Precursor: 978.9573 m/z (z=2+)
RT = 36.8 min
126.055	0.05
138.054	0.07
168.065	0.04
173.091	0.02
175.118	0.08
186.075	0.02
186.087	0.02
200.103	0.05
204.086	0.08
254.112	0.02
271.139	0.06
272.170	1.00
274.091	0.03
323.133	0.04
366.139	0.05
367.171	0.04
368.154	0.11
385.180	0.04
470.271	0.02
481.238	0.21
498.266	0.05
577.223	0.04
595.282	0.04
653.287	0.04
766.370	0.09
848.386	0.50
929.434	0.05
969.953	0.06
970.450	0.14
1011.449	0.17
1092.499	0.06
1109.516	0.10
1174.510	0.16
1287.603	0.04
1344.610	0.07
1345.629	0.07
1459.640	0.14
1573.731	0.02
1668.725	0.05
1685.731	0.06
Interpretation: QAANLN[+0.9840]GIYYPGGSYDPR
Posterior probability: 99%
Chemical formula: C87H125N23O29
Calculated mass: 1955.9014 Da
Mass error: -0.7 ppm
Explained intensity: 88%
Protein: Fibrinogen alpha chain (FGA, P02671)
Position in protein: 813-830
Species: Homo sapiens
Residues the ladder does not order: Q1-A2, P11-D16
Fragment matches:
126.055	0.05 [?]
138.054	0.07 [?]
168.065	0.04 [?]
173.091	0.02 [?]
175.118	0.08 [y1+]
186.075	0.02 [?]
186.087	0.02 [internal AN]
200.103	0.05 [b2+]
204.086	0.08 [?]
254.112	0.02 [b3-NH3+]
271.139	0.06 [b3+]
272.170	1.00 [y2+]
274.091	0.03 [?]
323.133	0.04 [?]
366.139	0.05 [?]
367.171	0.04 [b4-H2O+]
368.154	0.11 [b4-NH3+]
385.180	0.04 [b4+]
470.271	0.02 [a5+]
481.238	0.21 [b5-NH3+]
498.266	0.05 [b5+]
577.223	0.04 [internal PGGSYD]
595.282	0.04 [b6-H2O+]
653.287	0.04 [b7-NH3+]
766.370	0.09 [b8-NH3+]
848.386	0.50 [y8+]
929.434	0.05 [b9-NH3+]
969.953	0.06 [p-H2O++]
970.450	0.14 [p-NH3++]
1011.449	0.17 [y9+]
1092.499	0.06 [b10-NH3+]
1109.516	0.10 [b10+]
1174.510	0.16 [y10+]
1287.603	0.04 [y11+]
1344.610	0.07 [y12+]
1345.629	0.07 [?]
1459.640	0.14 [y13+]
1573.731	0.02 [?]
1668.725	0.05 [b16-NH3+]
1685.731	0.06 [b16+]

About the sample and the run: The biological material was derived from Homo sapiens. Sample conditions: material: urine. Frag. method: HCD.